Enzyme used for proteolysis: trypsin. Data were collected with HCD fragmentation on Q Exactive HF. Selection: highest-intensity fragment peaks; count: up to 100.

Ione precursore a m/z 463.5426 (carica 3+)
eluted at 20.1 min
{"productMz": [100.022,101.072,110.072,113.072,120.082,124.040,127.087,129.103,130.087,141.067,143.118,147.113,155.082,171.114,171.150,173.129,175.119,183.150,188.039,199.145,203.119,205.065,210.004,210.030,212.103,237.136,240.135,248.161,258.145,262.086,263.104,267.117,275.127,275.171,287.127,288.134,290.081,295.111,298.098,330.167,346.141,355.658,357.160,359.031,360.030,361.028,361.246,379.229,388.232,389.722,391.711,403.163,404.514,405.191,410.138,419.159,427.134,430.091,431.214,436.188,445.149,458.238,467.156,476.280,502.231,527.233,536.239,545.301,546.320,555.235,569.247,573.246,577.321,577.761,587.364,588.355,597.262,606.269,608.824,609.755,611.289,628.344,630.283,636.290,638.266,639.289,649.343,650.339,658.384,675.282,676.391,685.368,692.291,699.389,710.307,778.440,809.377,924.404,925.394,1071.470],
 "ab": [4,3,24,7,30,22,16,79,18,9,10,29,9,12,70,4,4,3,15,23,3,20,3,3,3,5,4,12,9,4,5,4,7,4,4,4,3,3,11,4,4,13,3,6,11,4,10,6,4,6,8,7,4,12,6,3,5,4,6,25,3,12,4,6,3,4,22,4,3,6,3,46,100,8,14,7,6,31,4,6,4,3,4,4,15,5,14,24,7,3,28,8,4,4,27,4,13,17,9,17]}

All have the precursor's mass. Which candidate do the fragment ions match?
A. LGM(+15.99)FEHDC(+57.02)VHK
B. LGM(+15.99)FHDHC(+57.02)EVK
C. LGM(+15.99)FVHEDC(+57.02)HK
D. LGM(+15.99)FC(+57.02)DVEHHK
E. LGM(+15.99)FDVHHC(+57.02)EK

Choice E (LGM(+15.99)FDVHHC(+57.02)EK). Ion types: b and y; matched: 7 for A, 7 for B, 7 for C, 8 for D and 14 for E.

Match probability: 99%
Marked peaks:
* 110.07 = H immonium
* 120.08 = F immonium
* 129.10 = y1-H2O
* 130.09 = y1-NH3
* 143.12 = a2
* 147.11 = y1
* 171.11 = b2
* 258.15 = y2-H2O
* 287.13 = y4(2+)
* 355.66 = y5(2+)
* 405.19 = y6(2+)
* 410.14 = int M(+15.99)FD
* 419.16 = y3-NH3
* 436.19 = y3
* 527.23 = y8-H2O(2+)
* 536.24 = y8(2+)
* 555.24 = y4-H2O
* 573.25 = y4
* 577.76 = y9-CH4SO(2+)
* 606.27 = y10-CH4SO(2+)
* 609.76 = y9(2+)
* 638.27 = y10(2+)
* 692.29 = y5-H2O
* 710.31 = y5
* 809.38 = y6
* 924.40 = y7
* 1071.47 = y8